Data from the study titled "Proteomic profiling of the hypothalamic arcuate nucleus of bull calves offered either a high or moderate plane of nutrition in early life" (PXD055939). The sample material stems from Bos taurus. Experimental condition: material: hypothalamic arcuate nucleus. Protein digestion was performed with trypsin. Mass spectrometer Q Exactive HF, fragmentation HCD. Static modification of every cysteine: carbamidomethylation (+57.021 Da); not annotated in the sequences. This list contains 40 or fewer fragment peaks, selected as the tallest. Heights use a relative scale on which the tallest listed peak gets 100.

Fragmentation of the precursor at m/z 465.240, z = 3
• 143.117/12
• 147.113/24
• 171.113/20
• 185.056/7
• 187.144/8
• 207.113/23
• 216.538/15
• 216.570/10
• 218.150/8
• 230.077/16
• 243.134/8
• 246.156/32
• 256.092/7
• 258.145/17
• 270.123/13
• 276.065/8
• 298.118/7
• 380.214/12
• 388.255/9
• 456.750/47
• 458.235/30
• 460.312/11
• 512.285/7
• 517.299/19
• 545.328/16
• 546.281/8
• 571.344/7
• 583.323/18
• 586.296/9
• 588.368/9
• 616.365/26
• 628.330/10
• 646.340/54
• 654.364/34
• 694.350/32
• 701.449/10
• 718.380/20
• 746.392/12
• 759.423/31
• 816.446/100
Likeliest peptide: SLHDLQLEPDAR
Estimated confidence: 45%
Observed mass: 1392.698 Da
Annotated peaks: b6 at 694.350, y2 at 246.156, y4 at 458.235